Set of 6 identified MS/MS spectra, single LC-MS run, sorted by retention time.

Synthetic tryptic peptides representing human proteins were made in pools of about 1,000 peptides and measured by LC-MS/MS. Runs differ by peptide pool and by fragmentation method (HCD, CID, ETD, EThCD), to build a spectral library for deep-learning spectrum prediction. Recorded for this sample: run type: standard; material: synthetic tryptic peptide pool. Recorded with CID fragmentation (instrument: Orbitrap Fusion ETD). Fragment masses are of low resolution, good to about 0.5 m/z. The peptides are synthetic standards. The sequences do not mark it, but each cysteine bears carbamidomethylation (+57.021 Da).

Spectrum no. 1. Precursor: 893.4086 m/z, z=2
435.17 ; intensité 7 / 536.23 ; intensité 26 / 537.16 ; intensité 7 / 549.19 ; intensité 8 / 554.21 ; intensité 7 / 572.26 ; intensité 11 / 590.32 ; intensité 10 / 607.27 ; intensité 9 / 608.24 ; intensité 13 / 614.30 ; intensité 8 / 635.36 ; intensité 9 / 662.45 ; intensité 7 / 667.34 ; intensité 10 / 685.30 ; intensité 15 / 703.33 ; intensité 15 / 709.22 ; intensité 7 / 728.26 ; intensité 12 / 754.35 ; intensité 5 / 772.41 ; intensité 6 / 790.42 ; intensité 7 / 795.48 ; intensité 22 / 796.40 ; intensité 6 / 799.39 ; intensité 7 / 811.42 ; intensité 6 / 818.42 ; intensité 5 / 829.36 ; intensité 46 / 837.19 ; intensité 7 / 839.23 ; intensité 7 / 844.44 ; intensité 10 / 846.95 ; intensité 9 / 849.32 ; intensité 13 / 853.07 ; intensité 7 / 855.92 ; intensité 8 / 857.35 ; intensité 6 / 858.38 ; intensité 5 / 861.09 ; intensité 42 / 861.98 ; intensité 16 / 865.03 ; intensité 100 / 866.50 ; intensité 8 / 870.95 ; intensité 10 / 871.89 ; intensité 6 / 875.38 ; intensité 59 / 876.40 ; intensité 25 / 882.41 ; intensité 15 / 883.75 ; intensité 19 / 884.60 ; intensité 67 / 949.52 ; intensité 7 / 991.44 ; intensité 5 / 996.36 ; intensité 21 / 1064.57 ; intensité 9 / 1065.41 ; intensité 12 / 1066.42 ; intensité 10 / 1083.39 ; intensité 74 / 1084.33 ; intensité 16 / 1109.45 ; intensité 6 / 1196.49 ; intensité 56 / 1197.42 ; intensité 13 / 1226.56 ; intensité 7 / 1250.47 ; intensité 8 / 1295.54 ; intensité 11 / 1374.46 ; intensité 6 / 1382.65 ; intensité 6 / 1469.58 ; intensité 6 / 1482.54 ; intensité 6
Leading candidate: TSQSSVISNSCVTMER
Reliability: firm
Close rivals: -
Monoisotopic mass: 1784.8033 Da; Intensity explained: 46%; Backbone bonds with an ion: 13 of 15; Order taken from the database: T1-S2, E15-R16
Labelled peaks: 435.17: y3, 536.23: y4, 537.16: y4 iso1, 572.26: b6-H2O, 590.32: b6, 635.36: y5, 685.30: b7-H2O, 703.33: b7, 772.41: b8-H2O, 790.42: b8, 795.48: y6, 796.40: y6 iso1, 799.39: y14(2+), 882.41: y7, 884.60: p-H2O(2+), 991.44: b10, 996.36: y8, 1065.41: y9-H2O, 1083.39: y9, 1084.33: y9 iso1, 1196.49: y10, 1197.42: y10 iso1, 1250.47: b12, 1295.54: y11, 1382.65: y12, 1469.58: y13, 1482.54: b14

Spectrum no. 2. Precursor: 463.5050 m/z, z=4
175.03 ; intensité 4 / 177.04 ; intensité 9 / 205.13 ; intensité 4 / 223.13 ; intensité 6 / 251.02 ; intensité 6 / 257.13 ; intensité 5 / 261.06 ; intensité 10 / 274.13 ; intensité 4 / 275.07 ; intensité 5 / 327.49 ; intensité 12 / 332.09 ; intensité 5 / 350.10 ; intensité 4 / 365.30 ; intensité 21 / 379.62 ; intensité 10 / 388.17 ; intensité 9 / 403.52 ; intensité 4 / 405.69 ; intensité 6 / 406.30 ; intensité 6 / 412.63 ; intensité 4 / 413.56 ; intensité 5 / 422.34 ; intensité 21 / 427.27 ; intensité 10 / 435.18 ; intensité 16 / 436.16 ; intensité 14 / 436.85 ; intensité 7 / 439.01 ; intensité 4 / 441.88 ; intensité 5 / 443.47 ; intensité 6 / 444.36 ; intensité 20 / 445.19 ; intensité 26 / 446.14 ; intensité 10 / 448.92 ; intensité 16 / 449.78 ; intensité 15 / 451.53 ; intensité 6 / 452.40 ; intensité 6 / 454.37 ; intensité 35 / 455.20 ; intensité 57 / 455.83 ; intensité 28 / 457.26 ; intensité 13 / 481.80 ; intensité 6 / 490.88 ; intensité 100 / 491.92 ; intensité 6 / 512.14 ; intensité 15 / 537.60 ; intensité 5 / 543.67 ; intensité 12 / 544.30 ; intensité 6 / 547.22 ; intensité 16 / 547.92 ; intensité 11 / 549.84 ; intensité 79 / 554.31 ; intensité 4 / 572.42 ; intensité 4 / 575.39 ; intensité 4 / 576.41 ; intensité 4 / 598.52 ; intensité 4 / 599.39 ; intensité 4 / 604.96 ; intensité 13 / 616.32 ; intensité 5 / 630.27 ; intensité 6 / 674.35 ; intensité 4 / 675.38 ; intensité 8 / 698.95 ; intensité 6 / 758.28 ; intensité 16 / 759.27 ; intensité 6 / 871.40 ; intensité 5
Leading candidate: GFIHSTDLAVRIQTHR
Reliability: firm
Close rivals: -
Monoisotopic mass: 1849.9911 Da; Intensity explained: 46%; Backbone bonds with an ion: 6 of 15; Order taken from the database: G1-F2, I3-H4, S5-T6, A9-H15
Labelled peaks: 175.03: y1, 177.04: a2, 205.13: b2, 365.30: y9(3+), 379.62: b7(2+), 427.27: b8-H2O(2+) or a4, 455.20: b4, 490.88: y8(2+), 512.14: y13(3+) or b10-H2O(2+), 547.22: y9(2+), 549.84: y14(3+), 604.96: y10(2+), 698.95: y12(2+), 758.28: b7, 759.27: b7 iso1, 871.40: b8

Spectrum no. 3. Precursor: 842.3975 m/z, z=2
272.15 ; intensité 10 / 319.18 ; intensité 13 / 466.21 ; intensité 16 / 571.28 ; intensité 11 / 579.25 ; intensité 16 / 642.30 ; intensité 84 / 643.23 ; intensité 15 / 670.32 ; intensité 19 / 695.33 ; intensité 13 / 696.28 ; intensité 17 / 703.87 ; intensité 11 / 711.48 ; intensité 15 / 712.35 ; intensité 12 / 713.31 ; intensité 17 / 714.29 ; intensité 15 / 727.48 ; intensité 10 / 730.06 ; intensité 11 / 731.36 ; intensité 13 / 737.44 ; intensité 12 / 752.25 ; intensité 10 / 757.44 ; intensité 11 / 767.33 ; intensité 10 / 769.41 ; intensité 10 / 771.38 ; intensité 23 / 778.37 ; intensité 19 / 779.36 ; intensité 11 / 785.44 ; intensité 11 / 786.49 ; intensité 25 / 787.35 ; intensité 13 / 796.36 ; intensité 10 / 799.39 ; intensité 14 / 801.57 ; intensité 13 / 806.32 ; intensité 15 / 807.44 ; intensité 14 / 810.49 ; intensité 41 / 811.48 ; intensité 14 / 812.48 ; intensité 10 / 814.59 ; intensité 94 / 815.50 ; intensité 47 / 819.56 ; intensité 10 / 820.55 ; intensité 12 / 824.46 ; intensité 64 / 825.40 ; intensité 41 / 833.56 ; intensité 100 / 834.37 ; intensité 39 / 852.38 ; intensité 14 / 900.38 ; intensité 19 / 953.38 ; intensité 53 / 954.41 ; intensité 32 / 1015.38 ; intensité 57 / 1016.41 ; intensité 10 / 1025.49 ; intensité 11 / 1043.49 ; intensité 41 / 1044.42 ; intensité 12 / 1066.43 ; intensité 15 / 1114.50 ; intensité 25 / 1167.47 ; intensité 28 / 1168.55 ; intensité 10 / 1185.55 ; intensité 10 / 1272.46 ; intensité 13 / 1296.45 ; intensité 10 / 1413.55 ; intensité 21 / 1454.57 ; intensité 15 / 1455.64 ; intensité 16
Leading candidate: TQGTETITCILM[+15.9949]DGK
Reliability: firm
Close rivals: -
Monoisotopic mass: 1682.7855 Da; Intensity explained: 26%; Backbone bonds with an ion: 9 of 14; Order taken from the database: T1-Q2, G3-T4, C9-I10, D13-K15
Labelled peaks: 319.18: y3, 466.21: y4, 579.25: y5, 713.31: b7-H2O, 731.36: b7, 833.56: p-H2O(2+), 852.38: y7, 953.38: y8, 954.41: y8 iso1, 1066.43: y9, 1167.47: y10, 1168.55: y10 iso1, 1296.45: y11, 1454.57: y13, 1455.64: y13 iso1

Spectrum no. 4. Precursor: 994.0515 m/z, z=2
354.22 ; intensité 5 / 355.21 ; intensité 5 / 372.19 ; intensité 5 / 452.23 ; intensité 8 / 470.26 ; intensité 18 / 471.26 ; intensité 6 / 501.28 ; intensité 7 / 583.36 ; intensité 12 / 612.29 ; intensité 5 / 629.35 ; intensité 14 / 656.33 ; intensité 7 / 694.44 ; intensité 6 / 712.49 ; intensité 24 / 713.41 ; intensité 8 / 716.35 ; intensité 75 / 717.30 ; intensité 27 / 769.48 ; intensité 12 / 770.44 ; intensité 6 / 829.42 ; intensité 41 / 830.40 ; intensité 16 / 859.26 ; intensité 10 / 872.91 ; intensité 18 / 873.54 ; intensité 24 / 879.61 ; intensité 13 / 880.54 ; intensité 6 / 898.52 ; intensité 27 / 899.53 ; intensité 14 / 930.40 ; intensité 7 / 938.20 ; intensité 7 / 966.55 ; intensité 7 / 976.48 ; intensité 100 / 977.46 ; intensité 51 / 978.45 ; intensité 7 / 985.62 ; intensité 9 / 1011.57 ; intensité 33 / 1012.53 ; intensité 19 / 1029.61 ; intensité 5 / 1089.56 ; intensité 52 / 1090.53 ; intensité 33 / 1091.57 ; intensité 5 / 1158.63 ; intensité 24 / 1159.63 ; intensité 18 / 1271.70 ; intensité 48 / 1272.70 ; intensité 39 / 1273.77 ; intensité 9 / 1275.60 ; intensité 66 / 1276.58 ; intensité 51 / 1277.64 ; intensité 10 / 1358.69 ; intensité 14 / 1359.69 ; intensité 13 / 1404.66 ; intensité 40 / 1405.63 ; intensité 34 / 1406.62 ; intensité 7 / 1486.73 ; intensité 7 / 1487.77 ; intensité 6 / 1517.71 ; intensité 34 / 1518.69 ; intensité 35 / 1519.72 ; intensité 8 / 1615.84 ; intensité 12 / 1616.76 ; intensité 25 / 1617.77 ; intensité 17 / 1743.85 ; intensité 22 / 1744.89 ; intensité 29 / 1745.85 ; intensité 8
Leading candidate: IEKVLEWLFISQEQPK
Reliability: firm
Close rivals: -
Monoisotopic mass: 1986.0826 Da; Intensity explained: 88%; Backbone bonds with an ion: 13 of 15; Order taken from the database: I1-E2, P15-K16
Labelled peaks: 355.21: y3-NH3, 372.19: y3, 452.23: b4-H2O, 470.26: b4, 471.26: b4 iso1, 501.28: y4, 583.36: b5, 612.29: y5-NH3, 629.35: y5, 694.44: b6-H2O, 712.49: b6, 713.41: b6 iso1, 716.35: y6, 717.30: y6 iso1, 829.42: y7, 830.40: y7 iso1, 872.91: y14(2+) or b14(2+), 898.52: b7, 899.53: b7 iso1, 976.48: y8, 977.46: y8 iso1, 1011.57: b8, 1012.53: b8 iso1, 1089.56: y9, 1090.53: y9 iso1, 1158.63: b9, 1159.63: b9 iso1, 1271.70: b10, 1272.70: b10 iso1, 1275.60: y10, 1276.58: y10 iso1, 1358.69: b11, 1359.69: b11 iso1, 1404.66: y11, 1405.63: y11 iso1, 1486.73: b12, 1487.77: b12 iso1, 1517.71: y12, 1518.69: y12 iso1, 1615.84: b13, 1616.76: y13, 1617.77: y13 iso1, 1743.85: b14, 1744.89: y14, 1745.85: y14 iso1

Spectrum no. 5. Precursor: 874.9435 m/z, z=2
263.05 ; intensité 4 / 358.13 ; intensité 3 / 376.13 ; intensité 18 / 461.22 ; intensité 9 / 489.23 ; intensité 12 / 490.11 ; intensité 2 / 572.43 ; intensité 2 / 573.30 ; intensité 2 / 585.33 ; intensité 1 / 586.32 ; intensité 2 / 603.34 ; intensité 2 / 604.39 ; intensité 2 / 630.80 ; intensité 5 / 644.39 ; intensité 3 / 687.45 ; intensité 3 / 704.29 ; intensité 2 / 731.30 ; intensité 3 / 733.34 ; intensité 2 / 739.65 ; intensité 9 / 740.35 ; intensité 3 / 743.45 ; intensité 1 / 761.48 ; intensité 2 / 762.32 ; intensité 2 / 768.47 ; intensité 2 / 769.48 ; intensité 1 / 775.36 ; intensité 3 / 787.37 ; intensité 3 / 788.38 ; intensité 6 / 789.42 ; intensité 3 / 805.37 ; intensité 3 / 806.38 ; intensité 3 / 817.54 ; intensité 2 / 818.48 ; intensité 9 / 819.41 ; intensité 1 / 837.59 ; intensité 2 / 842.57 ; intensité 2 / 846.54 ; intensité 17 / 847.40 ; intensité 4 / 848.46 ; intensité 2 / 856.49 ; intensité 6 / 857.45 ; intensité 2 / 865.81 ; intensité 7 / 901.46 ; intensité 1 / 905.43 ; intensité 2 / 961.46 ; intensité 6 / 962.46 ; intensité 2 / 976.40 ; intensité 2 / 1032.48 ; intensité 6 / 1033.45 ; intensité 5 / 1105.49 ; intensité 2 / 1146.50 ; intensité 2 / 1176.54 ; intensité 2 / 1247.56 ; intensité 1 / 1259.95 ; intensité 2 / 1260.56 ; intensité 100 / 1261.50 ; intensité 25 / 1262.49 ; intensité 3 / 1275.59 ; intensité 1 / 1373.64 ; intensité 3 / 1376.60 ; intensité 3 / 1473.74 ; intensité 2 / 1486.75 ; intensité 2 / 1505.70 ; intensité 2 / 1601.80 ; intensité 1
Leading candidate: MMLIPMASVMAVTEPK
Reliability: firm
Close rivals: -
Monoisotopic mass: 1747.8745 Da; Intensity explained: 69%; Backbone bonds with an ion: 12 of 15; Order taken from the database: S8-V9, P15-K16
Labelled peaks: 263.05: b2, 358.13: b3-H2O, 376.13: b3, 461.22: a4, 489.23: b4, 490.11: b4 iso1, 573.30: y5, 586.32: b5, 630.80: y12(2+), 644.39: y6, 687.45: y13(2+), 775.36: y7, 788.38: b7, 789.42: b7 iso1, 856.49: y8-H2O, 865.81: p-H2O(2+), 961.46: y9, 962.46: y9 iso1, 1032.48: y10, 1105.49: b10, 1176.54: b11, 1260.56: y12, 1261.50: y12 iso1, 1275.59: b12, 1373.64: y13, 1376.60: b13, 1486.75: y14, 1505.70: b14

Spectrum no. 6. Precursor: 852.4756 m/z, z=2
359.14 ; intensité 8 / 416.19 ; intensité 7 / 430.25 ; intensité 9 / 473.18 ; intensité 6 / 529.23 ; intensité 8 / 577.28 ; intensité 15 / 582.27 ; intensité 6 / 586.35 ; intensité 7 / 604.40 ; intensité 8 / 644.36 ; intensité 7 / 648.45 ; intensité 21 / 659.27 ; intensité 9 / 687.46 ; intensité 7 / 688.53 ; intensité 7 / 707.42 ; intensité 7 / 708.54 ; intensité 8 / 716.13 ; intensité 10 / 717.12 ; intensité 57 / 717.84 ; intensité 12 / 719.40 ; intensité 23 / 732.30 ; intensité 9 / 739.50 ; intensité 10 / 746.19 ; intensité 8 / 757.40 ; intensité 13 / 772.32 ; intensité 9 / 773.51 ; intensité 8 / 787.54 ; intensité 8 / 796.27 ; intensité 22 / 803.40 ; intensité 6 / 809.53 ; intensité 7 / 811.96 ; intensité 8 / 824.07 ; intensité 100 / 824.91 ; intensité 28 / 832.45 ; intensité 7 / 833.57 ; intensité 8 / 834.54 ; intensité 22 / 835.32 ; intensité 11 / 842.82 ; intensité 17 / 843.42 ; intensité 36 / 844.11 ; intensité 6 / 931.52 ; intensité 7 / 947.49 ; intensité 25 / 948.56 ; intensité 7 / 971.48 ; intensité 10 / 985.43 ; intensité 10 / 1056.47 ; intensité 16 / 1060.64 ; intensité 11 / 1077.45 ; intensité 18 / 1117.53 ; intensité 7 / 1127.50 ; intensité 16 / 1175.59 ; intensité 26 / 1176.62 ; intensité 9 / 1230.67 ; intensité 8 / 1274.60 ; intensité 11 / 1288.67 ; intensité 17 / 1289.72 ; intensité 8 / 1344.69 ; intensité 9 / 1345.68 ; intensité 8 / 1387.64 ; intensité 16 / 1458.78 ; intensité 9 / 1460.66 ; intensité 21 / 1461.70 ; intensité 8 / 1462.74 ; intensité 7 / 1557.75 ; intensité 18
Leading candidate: GGVAMLDLDLAAFLAVK
Reliability: firm
Close rivals: -
Monoisotopic mass: 1702.9328 Da; Intensity explained: 50%; Backbone bonds with an ion: 13 of 16; Order taken from the database: G2-M5
Labelled peaks: 416.19: b5, 430.25: y4, 529.23: b6, 577.28: y5, 644.36: b7, 648.45: y6, 719.40: y7, 757.40: b8, 824.07: y16(2+), 832.45: y8, 843.42: p-H2O(2+), 947.49: y9, 948.56: y9 iso1, 985.43: b10, 1056.47: b11, 1060.64: y10, 1127.50: b12, 1175.59: y11, 1176.62: y11 iso1, 1274.60: b13, 1288.67: y12, 1289.72: y12 iso1, 1387.64: b14, 1458.78: b15, 1557.75: b16